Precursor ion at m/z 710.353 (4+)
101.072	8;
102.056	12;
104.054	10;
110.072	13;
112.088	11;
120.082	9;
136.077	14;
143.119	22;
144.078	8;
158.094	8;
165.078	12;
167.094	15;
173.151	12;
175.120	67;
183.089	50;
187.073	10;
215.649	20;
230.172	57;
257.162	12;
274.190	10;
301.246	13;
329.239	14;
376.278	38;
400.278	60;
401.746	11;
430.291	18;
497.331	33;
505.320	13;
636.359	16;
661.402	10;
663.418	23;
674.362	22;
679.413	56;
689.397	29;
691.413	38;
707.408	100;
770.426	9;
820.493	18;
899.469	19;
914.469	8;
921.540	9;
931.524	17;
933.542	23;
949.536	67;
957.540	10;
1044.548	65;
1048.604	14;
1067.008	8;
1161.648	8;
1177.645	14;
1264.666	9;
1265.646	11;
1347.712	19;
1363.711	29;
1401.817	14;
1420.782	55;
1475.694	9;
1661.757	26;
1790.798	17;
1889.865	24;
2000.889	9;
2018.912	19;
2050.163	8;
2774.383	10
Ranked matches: {"(+229.16)-VAP(+15.99)H(+57.02)LEVEGEMQGDAALDEDVRR": 0.90}
Modifications: a TMT 6/10/11-plex tag on the N-terminus, oxidation on P3 and carbamidomethylation on H4; Explained intensity: 62%; Cleavages seen: 12 of 22; Observed mass: 2837.383 Da
Ions assigned: y1 = 175.120 | y3 = 430.291 | y3(2+) = 215.649 | y5 = 674.362 | y9 = 1044.548 | y13 = 1475.694 | y15 = 1661.757 | y16 = 1790.798 | y17 = 1889.865 | y18 = 2018.912 | b1 = 329.239 | b2 = 400.278 | b4 = 707.408 | b5 = 820.493 | b6 = 949.536 | b7 = 1048.604 | b8 = 1177.645 | b10 = 1363.711 | y1-NH3 = 158.094 | y18-H2O = 2000.889 | b4-H2O = 689.397 | b5-H2O(2+) = 401.746 | b6-H2O = 931.524 | a1 = 301.246 | a4 = 679.413 | a6 = 921.540 | int(EG) = 187.073 | imm. Q = 101.072 | imm. E = 102.056 | imm. M = 104.054 | imm. H = 110.072 | imm. R-NH3 = 112.088 | intact tag = 230.172

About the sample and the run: The biological material was derived from Cupriavidus necator H16. Conditions of this sample: strain: H16; material: cells. The digestion used trypsin. Instrument: Q Exactive. Fragment m/z values are singly charged equivalents where a charge could be assigned, and as recorded otherwise.